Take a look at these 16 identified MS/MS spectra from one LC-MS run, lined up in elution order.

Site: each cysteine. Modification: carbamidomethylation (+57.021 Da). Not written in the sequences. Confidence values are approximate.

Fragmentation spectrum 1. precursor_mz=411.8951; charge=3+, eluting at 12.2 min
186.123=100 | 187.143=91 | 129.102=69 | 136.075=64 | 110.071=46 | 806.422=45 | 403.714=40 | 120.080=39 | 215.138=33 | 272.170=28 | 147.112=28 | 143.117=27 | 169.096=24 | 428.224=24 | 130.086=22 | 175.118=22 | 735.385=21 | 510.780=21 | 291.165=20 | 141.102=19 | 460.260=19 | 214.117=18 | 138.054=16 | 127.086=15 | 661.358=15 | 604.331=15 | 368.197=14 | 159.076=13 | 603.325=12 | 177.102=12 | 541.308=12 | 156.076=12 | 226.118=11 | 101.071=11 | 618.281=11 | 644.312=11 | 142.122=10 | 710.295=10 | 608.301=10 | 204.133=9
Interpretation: NVTLAGHLHSGK
Assignment confidence: 0.99
Mods: none
Annotated peaks: y1 at 147.112; y2 at 204.133; y3 at 291.165; y4 at 428.224; y5 at 541.308; y7 at 735.385; y7++ at 368.197; y8 at 806.422; y8++ at 403.714; y9++ at 460.260; y10++ at 510.780; b2 at 214.117; y1-H2O at 129.102; y1-NH3 at 130.086; a2 at 186.123; int. TL-CO at 187.143; int. TL at 215.138; H immonium at 110.071

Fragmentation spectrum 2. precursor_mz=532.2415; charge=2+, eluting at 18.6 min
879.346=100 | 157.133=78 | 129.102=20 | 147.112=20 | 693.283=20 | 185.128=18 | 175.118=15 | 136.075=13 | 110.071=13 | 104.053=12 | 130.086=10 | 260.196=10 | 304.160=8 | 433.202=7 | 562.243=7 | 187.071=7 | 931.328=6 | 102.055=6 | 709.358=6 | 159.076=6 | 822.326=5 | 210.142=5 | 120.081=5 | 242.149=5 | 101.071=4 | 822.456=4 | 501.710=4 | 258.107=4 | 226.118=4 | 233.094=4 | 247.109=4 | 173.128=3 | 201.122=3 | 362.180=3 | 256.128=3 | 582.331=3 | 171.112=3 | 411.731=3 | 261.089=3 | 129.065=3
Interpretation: AIGEMEEER
Assignment confidence: 0.99
Mods: none
Annotated peaks: y1 at 175.118; y2 at 304.160; y3 at 433.202; y4 at 562.243; y5 at 693.283; y6 at 822.326; y7 at 879.346; b2 at 185.128; b3 at 242.149; a2 at 157.133; int. GE-CO at 159.076; int. IG at 171.112; int. GE at 187.071; int. EM-CO at 233.094; int. EM at 261.089; E immonium at 102.055; M immonium at 104.053

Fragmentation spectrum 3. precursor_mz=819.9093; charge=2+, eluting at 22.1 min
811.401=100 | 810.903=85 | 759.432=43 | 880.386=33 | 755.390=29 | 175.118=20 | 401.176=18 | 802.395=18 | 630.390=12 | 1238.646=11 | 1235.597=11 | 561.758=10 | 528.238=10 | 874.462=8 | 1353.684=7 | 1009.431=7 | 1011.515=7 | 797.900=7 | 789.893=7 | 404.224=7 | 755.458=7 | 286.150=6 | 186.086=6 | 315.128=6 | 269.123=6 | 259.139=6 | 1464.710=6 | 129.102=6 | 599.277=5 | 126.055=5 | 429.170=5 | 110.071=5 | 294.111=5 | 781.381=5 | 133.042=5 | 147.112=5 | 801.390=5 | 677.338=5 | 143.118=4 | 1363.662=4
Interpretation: ERDNLHDELIQTR
Assignment confidence: 0.90
Mods: none
Annotated peaks: y1 at 175.118; y3 at 404.224; y5 at 630.390; y6 at 759.432; y7 at 874.462; y8 at 1011.515; y10 at 1238.646; y11++ at 677.338; y12++ at 755.390; b2 at 286.150; b3 at 401.176; b7 at 880.386; b8 at 1009.431; b9++ at 561.758; b10 at 1235.597; b11 at 1363.662; b12 at 1464.710; y2-NH3 at 259.139; b2-NH3 at 269.123; p-H2O++ at 810.903; p-NH3++ at 811.401; H immonium at 110.071

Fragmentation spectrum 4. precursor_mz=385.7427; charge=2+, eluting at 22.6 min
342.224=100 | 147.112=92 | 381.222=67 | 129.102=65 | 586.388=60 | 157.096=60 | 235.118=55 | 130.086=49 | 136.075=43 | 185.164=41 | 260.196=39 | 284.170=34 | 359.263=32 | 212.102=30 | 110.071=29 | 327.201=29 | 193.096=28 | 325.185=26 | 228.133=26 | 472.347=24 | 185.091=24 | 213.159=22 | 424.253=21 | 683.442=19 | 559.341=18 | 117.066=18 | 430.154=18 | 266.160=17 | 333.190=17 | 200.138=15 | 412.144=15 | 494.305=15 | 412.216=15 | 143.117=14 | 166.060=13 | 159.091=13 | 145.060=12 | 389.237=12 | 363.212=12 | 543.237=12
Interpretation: SPNIVLK
Assignment confidence: 0.98
Mods: none
Annotated peaks: y1 at 147.112; y2 at 260.196; y3 at 359.263; y4 at 472.347; y5 at 586.388; y6 at 683.442; y6++ at 342.224; b2 at 185.091; b4 at 412.216; y1-H2O at 129.102; y1-NH3 at 130.086; a2 at 157.096; int. IV-CO at 185.164; int. NI-CO at 200.138; int. PN at 212.102; int. IV at 213.159; int. NI at 228.133; int. PNI at 325.185; int. NIV at 327.201; int. PNIV at 424.253

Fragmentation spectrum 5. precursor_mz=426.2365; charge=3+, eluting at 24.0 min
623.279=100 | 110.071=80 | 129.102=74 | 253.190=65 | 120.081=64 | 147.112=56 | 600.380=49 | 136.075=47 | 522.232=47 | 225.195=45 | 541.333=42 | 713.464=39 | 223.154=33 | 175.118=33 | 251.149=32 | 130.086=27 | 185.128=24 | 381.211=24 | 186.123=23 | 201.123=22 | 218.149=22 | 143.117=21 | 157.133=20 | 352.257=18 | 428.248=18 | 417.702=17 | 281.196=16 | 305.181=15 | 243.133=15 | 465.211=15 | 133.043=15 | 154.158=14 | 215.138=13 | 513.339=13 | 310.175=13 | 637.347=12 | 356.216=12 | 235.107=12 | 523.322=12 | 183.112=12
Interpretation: GKLELITGCSAK
Assignment confidence: 0.99
Mods: only the fixed ones
Annotated peaks: y1 at 147.112; y2 at 218.149; y3 at 305.181; y4 at 465.211; y5 at 522.232; y6 at 623.279; b2 at 186.123; b4 at 428.248; b5 at 541.333; y1-H2O at 129.102; y1-NH3 at 130.086; y2-NH3 at 201.123; b3-H2O at 281.196; b5-H2O at 523.322; a5 at 513.339; int. LEL at 356.216; C(cam) immonium at 133.043

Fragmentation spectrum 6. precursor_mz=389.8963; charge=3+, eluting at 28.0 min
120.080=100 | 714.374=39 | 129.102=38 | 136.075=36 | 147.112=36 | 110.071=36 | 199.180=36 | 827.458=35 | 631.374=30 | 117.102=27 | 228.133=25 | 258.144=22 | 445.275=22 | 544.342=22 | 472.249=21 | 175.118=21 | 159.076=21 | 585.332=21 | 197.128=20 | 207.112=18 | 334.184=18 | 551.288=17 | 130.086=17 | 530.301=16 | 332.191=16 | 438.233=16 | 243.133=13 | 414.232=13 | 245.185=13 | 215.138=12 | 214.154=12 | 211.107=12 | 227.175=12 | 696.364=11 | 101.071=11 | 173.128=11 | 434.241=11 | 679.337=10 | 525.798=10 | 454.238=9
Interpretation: VQILEIHTSK
Assignment confidence: 0.99
Mods: none
Annotated peaks: y1 at 147.112; y4 at 472.249; y5 at 585.332; y6 at 714.374; y7 at 827.458; y7++ at 414.232; b2 at 228.133; y1-H2O at 129.102; y1-NH3 at 130.086; y4-H2O at 454.238; y6-H2O at 696.364; y9-H2O++ at 525.798; b2-NH3 at 211.107; Q immonium at 101.071; H immonium at 110.071

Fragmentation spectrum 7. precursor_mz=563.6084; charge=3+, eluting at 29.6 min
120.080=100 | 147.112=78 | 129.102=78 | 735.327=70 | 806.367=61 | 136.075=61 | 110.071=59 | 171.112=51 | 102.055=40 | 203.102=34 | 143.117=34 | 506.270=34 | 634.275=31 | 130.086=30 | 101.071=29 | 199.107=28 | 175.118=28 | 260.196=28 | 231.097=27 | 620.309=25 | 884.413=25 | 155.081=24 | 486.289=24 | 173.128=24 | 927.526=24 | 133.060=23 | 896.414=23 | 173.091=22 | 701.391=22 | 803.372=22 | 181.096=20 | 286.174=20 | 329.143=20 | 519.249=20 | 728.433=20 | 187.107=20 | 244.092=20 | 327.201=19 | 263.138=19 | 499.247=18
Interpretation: VAEQALEAAATDNSGNK
Assignment confidence: 0.90
Mods: none
Annotated peaks: y1 at 147.112; y5 at 519.249; y6 at 634.275; y7 at 735.327; y8 at 806.367; b2 at 171.112; b5 at 499.247; y1-H2O at 129.102; y1-NH3 at 130.086; a2 at 143.117; int. AEQ at 329.143; Q immonium at 101.071; E immonium at 102.055

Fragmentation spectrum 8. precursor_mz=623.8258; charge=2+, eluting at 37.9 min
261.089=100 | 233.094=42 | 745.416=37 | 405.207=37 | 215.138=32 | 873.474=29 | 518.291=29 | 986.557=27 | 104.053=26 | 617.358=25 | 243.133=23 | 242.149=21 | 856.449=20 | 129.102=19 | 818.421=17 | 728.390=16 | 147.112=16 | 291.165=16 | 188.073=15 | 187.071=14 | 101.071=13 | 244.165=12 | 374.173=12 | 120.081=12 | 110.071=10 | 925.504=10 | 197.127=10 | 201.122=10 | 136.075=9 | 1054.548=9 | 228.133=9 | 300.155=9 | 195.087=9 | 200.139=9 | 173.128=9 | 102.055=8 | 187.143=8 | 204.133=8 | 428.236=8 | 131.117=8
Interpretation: MEIQQVINSGK
Assignment confidence: 0.99
Mods: none
Annotated peaks: y1 at 147.112; y2 at 204.133; y3 at 291.165; y4 at 405.207; y5 at 518.291; y6 at 617.358; y7 at 745.416; y8 at 873.474; y9 at 986.557; b2 at 261.089; b3 at 374.173; y1-H2O at 129.102; y7-NH3 at 728.390; y8-NH3 at 856.449; y8-H2O++ at 428.236; a2 at 233.094; int. QV-CO at 200.139; int. EI-CO at 215.138; int. QV at 228.133; int. IQ at 242.149; int. EI at 243.133; Q immonium at 101.071; E immonium at 102.055; M immonium at 104.053

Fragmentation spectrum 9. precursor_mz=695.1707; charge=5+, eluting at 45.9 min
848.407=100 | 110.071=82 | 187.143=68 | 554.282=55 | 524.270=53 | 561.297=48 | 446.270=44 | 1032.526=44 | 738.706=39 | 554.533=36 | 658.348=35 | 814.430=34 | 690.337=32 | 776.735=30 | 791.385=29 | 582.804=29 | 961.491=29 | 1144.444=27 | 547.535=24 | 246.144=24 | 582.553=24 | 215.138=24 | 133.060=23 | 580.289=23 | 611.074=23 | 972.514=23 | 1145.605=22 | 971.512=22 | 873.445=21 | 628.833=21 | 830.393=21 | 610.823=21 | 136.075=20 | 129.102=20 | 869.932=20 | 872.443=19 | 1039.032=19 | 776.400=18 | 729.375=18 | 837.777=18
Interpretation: TIEHGFPHKPSALAHDPQLHLLAIGTEDGTLR
Assignment confidence: 0.90
Mods: none
Annotated peaks: y4 at 446.270; y5 at 561.297; y6 at 690.337; y7 at 791.385; y8 at 848.407; y9 at 961.491; y10 at 1032.526; y11 at 1145.605; b2 at 215.138; b9++ at 524.270; b16++ at 869.932; b16+++ at 580.289; b19++ at 1039.032; b20+++ at 738.706; b21+++ at 776.400; b23+++ at 837.777; y8-H2O at 830.393; a2 at 187.143; H immonium at 110.071; b21+++ M+1 at 776.735

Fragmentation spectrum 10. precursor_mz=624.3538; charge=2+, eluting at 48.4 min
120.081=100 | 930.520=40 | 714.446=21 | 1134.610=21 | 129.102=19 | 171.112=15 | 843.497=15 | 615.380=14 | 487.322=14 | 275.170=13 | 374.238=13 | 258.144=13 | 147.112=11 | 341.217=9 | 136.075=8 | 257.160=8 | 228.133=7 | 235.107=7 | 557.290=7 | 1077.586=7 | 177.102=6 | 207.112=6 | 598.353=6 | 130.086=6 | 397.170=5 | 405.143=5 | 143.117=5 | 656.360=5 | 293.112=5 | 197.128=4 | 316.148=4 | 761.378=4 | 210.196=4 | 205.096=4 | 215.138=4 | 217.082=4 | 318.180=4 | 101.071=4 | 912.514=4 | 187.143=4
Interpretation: LGFSEVQLVQK
Assignment confidence: 0.99
Mods: none
Annotated peaks: y1 at 147.112; y2 at 275.170; y3 at 374.238; y4 at 487.322; y5 at 615.380; y6 at 714.446; y7 at 843.497; y8 at 930.520; y9 at 1077.586; y10 at 1134.610; b2 at 171.112; b3 at 318.180; b7 at 761.378; y1-H2O at 129.102; y1-NH3 at 130.086; y2-H2O at 257.160; y2-NH3 at 258.144; y5-NH3 at 598.353; y8-H2O at 912.514; a2 at 143.117; int. GF-CO at 177.102; int. GF at 205.096; int. FS-CO at 207.112; int. SE at 217.082; int. VQ at 228.133; int. FS at 235.107; int. SEV at 316.148; int. VQL at 341.217; Q immonium at 101.071; F immonium at 120.081

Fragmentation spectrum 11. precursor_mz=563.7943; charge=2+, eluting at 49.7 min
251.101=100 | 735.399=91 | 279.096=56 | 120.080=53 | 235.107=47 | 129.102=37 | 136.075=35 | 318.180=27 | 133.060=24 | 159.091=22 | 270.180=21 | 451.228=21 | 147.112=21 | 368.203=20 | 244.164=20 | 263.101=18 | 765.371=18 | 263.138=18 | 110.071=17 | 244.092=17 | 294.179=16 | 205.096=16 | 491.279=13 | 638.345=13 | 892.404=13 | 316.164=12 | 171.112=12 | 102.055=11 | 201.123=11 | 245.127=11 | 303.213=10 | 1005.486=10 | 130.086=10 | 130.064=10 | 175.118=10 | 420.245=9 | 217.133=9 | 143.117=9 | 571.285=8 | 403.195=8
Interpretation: DYIPFASSVK
Assignment confidence: 0.99
Mods: none
Annotated peaks: y1 at 147.112; y4 at 420.245; y5 at 491.279; y6 at 638.345; y7 at 735.399; y7++ at 368.203; b2 at 279.096; y1-H2O at 129.102; y1-NH3 at 130.086; a2 at 251.101; int. PF-CO at 217.133; int. PF at 245.127; int. PFA at 316.164; int. PFAS at 403.195; F immonium at 120.080; Y immonium at 136.075

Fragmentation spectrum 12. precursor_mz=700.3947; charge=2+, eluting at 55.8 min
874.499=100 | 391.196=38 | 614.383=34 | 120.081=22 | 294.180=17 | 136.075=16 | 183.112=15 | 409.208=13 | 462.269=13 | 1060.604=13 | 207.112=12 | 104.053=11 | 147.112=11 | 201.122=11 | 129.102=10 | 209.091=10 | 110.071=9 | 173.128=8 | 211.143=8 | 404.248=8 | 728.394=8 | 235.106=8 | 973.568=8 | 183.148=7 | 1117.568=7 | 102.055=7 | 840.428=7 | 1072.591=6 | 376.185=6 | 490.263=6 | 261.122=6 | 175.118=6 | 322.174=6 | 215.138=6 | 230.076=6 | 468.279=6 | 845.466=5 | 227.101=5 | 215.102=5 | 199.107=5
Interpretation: EPISVPYPLTGVK
Assignment confidence: 0.99
Mods: none
Annotated peaks: y1 at 147.112; y4 at 404.248; y6 at 614.383; y8 at 874.499; y9 at 973.568; y10 at 1060.604; b2 at 227.101; y1-H2O at 129.102; b2-H2O at 209.091; b3-H2O at 322.174; b4-H2O at 409.208; a1 at 102.055; a2 at 199.107; int. IS-CO at 173.128; int. IS-H2O at 183.112; int. PI-CO at 183.148; int. IS at 201.122; int. PI at 211.143; int. LT at 215.138; int. PY at 261.122; int. PLTGV at 468.279; Y immonium at 136.075

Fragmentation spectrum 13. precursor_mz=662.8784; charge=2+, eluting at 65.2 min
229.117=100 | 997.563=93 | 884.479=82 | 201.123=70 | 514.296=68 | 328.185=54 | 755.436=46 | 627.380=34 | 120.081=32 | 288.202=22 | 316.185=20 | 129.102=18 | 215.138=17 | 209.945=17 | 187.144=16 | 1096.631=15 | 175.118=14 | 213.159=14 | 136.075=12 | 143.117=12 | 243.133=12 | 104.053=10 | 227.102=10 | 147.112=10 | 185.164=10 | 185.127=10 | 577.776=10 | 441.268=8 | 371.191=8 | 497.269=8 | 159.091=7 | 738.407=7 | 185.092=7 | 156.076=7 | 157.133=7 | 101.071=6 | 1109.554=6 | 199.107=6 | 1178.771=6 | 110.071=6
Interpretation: DLVLEQLPEIR
Assignment confidence: 0.99
Mods: none
Annotated peaks: y1 at 175.118; y2 at 288.202; y4 at 514.296; y5 at 627.380; y6 at 755.436; y7 at 884.479; y8 at 997.563; y9 at 1096.631; b2 at 229.117; b3 at 328.185; b4 at 441.268; y4-NH3 at 497.269; y6-NH3 at 738.407; a2 at 201.123; int. LV-CO at 185.164; int. PE-CO at 199.107; int. LV at 213.159; int. LE-CO at 215.138; int. PE at 227.102; int. LE at 243.133; int. LEQ at 371.191; Q immonium at 101.071

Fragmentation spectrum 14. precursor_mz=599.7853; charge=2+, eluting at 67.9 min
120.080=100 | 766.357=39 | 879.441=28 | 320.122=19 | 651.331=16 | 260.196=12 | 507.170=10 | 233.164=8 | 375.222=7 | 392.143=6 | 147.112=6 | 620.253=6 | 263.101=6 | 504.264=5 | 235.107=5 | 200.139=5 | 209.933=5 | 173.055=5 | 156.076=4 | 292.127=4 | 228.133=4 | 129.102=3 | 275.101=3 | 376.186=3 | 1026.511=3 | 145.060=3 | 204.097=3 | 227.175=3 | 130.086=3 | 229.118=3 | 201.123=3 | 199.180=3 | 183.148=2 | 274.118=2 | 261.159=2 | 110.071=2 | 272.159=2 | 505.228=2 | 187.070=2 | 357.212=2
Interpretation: DGFIDFEDLK
Assignment confidence: 0.99
Mods: none
Annotated peaks: y1 at 147.112; y2 at 260.196; y3 at 375.222; y4 at 504.264; y5 at 651.331; y6 at 766.357; y7 at 879.441; y8 at 1026.511; b2 at 173.055; b3 at 320.122; y1-H2O at 129.102; y1-NH3 at 130.086; y3-H2O at 357.212; a2 at 145.060; a3 at 292.127; int. ID-CO at 201.123; int. ID at 229.118; int. FI-CO at 233.164; int. DF-CO at 235.107; int. FI at 261.159; int. DF at 263.101; int. FID at 376.186; int. DFE at 392.143; int. IDFE at 505.228; int. DFED at 507.170; F immonium at 120.080

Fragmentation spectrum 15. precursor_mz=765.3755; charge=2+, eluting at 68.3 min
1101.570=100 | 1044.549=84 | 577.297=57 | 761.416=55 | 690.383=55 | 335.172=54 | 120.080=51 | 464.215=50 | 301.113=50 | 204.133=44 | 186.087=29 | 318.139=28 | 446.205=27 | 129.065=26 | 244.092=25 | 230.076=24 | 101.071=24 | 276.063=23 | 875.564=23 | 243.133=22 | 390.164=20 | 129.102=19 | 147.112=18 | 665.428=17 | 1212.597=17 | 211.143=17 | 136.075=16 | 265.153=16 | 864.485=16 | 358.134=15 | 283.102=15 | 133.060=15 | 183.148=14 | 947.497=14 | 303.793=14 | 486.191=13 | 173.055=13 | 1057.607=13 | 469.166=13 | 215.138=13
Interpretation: AGGDQGPWALLEMGK
Assignment confidence: 0.99
Mods: none
Annotated peaks: y1 at 147.112; y2 at 204.133; y3 at 335.172; y4 at 464.215; y5 at 577.297; y6 at 690.383; y7 at 761.416; y8 at 947.497; y9 at 1044.549; y10 at 1101.570; b2 at 129.065; b3 at 186.087; b4 at 301.113; b6 at 486.191; y1-H2O at 129.102; y4-H2O at 446.205; y11-NH3 at 1212.597; b4-H2O at 283.102; b6-NH3 at 469.166; a2 at 101.071; int. GD at 173.055; int. LE-CO at 215.138; int. GGD at 230.076; int. LE at 243.133; int. DQ at 244.092; int. GGDQ at 358.134

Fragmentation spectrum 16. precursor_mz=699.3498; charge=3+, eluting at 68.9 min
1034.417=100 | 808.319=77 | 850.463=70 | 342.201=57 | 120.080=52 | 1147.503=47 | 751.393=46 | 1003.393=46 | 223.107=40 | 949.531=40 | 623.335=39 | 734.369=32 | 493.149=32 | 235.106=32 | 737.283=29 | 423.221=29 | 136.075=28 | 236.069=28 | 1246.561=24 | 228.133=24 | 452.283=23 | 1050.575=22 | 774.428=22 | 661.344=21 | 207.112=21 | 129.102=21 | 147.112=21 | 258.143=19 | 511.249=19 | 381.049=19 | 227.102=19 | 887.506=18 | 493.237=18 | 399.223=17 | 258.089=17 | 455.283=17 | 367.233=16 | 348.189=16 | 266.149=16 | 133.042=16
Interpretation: SYFSHDAPEIVVQSLFEK
Assignment confidence: 0.98
Mods: none
Annotated peaks: y1 at 147.112; y3 at 423.221; y5 at 623.335; y6 at 751.393; y7 at 850.463; y8 at 949.531; b6 at 737.283; b7 at 808.319; b9 at 1034.417; b10 at 1147.503; b11 at 1246.561; y1-H2O at 129.102; y2-H2O at 258.143; y6-NH3 at 734.369; a2 at 223.107; int. FS-CO at 207.112; int. PE at 227.102; int. VQ at 228.133; int. FS at 235.106; int. EIV at 342.201; int. SLF at 348.189; F immonium at 120.080; Y immonium at 136.075

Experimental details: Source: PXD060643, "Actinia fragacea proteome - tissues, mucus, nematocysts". The sample derives from Actinia fragacea. Digestion of the proteins employed trypsin. MS used: Q Exactive HF.